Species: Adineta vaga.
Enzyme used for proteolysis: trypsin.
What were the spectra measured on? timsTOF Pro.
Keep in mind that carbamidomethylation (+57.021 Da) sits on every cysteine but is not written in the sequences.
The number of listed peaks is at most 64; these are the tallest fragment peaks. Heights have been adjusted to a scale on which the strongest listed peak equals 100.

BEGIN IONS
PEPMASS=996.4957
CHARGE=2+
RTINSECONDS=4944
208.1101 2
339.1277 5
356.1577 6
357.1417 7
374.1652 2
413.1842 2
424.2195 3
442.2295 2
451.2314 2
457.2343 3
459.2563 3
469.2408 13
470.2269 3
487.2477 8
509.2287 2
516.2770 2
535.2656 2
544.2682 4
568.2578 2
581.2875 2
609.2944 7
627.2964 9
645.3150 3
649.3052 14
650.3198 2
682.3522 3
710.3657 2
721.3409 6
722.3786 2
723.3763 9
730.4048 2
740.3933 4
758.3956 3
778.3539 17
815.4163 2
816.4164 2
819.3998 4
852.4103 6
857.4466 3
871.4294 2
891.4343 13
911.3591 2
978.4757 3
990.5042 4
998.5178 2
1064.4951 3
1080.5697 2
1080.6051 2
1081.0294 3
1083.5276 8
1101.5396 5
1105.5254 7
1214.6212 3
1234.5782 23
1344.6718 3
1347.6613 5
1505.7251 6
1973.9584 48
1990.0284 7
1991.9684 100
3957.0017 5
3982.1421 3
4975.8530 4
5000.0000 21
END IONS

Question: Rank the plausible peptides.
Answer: QASSIGTIEDVLENMQTR, firm

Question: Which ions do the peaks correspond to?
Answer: 356.1577 b4-18; 357.1417 b4-17; 374.1652 b4; 459.2563 a5; 469.2408 b5-18; 470.2269 b5-17; 487.2477 b5; 516.2770 a6; 535.2656 y4; 544.2682 b6; 645.3150 b7; 649.3052 y5; 730.4048 a8; 740.3933 b8-18; 758.3956 b8; 778.3539 y6; 891.4343 y7; 990.5042 y8; 1083.5276 b11-18; 1101.5396 b11; 1105.5254 y9; 1214.6212 b12; 1234.5782 y10; 1347.6613 y11; 1505.7251 y13; 1991.9684 p

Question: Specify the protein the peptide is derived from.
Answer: Conserved oligomeric Golgi complex subunit 5 (EDS130_LOCUS1454, A0A813RRK1, Adineta ricciae), residues 66 to 83 (shared; other genes: 5).

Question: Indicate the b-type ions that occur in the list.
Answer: b4, b5, b6, b7, b8, b11 and b12.

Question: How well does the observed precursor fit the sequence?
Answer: We calculate m/z 996.4888, so the error is +7.0 ppm.

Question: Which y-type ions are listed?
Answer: y4, y5, y6, y7, y8, y9, y10, y11 and y13.